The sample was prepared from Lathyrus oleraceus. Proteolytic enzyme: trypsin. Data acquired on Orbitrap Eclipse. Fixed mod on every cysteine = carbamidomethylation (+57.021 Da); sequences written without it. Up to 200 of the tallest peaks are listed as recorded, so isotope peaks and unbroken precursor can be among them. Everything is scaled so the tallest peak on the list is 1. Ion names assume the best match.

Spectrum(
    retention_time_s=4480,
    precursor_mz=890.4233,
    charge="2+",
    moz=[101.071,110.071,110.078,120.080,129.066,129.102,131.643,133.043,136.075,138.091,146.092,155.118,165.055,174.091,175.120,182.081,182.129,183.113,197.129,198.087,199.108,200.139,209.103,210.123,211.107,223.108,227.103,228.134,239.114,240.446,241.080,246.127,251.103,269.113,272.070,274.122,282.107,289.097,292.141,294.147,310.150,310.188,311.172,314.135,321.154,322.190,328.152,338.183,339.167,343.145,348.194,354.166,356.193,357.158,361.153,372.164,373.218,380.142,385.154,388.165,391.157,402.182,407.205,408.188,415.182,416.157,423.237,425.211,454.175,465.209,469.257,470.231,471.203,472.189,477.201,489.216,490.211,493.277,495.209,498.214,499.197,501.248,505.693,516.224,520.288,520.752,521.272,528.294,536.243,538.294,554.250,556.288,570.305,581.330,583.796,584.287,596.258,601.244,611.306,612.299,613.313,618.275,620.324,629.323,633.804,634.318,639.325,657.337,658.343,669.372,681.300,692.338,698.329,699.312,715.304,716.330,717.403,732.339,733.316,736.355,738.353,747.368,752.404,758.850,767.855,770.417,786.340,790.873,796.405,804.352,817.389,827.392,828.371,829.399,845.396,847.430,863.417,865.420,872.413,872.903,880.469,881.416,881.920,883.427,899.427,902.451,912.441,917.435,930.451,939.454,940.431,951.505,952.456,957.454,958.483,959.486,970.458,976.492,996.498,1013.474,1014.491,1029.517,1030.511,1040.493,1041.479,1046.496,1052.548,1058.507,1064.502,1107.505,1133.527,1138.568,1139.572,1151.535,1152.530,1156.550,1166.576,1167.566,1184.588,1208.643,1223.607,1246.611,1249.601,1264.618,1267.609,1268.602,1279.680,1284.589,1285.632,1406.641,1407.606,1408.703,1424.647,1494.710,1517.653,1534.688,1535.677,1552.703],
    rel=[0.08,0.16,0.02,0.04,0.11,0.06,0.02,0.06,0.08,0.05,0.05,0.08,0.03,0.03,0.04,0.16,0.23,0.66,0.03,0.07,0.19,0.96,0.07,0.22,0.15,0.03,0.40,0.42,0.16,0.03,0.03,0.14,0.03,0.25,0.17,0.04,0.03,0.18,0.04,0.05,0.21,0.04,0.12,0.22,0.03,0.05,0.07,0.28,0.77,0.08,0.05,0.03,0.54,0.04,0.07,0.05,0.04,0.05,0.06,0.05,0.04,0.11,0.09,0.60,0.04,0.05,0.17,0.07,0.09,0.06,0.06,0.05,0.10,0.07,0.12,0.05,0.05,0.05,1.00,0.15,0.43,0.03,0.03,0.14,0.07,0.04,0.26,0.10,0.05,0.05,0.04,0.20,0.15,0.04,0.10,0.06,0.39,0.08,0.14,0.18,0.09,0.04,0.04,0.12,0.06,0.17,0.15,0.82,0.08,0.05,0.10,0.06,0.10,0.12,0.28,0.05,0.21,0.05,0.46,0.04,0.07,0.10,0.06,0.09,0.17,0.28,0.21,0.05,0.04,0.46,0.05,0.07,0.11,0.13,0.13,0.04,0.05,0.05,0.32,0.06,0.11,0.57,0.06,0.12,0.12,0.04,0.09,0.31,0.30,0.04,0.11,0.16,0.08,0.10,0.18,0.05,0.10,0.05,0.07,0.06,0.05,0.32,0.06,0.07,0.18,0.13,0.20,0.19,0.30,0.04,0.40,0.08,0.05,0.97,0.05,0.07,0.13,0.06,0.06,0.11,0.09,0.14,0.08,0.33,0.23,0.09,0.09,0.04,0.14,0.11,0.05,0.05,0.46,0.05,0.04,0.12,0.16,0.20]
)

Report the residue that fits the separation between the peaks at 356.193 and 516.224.
The gap amounts to 160.031; the matching residue is cysteine (C) with carbamidomethylation at residue mass 160.031.

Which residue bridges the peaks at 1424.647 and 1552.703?
Gap: 128.056 | Match: glutamine (Q) | Residue mass: 128.059

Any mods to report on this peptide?
No modifications to list.

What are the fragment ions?
y1 182.081, y2 269.113, y4 495.209, y5 596.258, y6 733.316, y7 804.352, y8 917.435, y9 1064.502, y10 1151.535, y11 1264.618, y12 1424.647, y13 1552.703, b2 228.134, b3 356.193, b4 516.224, b8 976.492, b10 1184.588, b11 1285.632, y2-H2O 251.103, y3-H2O 380.142, y4-H2O 477.201, y6-H2O 715.304, y7-H2O 786.340, y8-H2O 899.427, y9-H2O 1046.496, y10-H2O 1133.527, y11-H2O 1246.611, y12-H2O 1406.641, y13-H2O 1534.688, y13-NH3 1535.677, y13-H2O++ 767.855, y14-H2O++ 817.389, b2-H2O 210.123, b2-NH3 211.107, b3-H2O 338.183, b3-NH3 339.167, b4-H2O 498.214, b4-NH3 499.197, b6-H2O 698.329, b6-NH3 699.312, b7-H2O 845.396, b8-H2O 958.483, b9-H2O 1029.517, b10-H2O 1166.576, b10-H2O++ 583.796, b10-NH3++ 584.287, b11-H2O++ 634.318, b13-NH3 1494.710, b13-H2O++ 747.368, b14-H2O++ 790.873, a1 101.071, a2 200.139, p-H2O++ 881.416, internal TP 199.108, internal AH 209.103, internal PE 227.103, internal HT 239.114, internal CI-CO 246.127, internal CI 274.122, internal QC 289.097, internal AHT-H2O 292.141, internal AHT 310.150, internal PES 314.135, internal IAH 322.190, internal TPE 328.152, internal CIS-H2O 343.145, internal ISF 348.194, internal CIS 361.153, internal VQC 388.165, internal QCI 402.182, internal AHTP 407.205, internal TPES 415.182, internal IAHT 423.237, internal HTPE 465.209, internal FIAH 469.257, internal QCIS 489.216, internal VQCI 501.248, imm(H) 110.071, imm(F) 120.080, imm(C(cam)) 133.043, imm(Y) 136.075, p-H2O++ isotope 881.920, b8-H2O isotope 959.486, y10 isotope 1152.530

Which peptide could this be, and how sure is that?
QVQCISFIAHTPESY
Est. probability: 99%

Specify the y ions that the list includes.
y1, y2, y4, y5, y6, y7, y8, y9, y10, y11, y12 and y13.

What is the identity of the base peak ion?
m/z 495.209 is y4: the last 4 residues (PESY), charge 1+.

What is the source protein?
Ribulose bisphosphate carboxylase small subunit, chloroplastic 1 (RBCS1, P00868, Pisum sativum), residues 122 to 136 (shared; other genes: 5).

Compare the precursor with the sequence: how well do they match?
By calculation the m/z is 890.4222, which means an error of +1.3 ppm.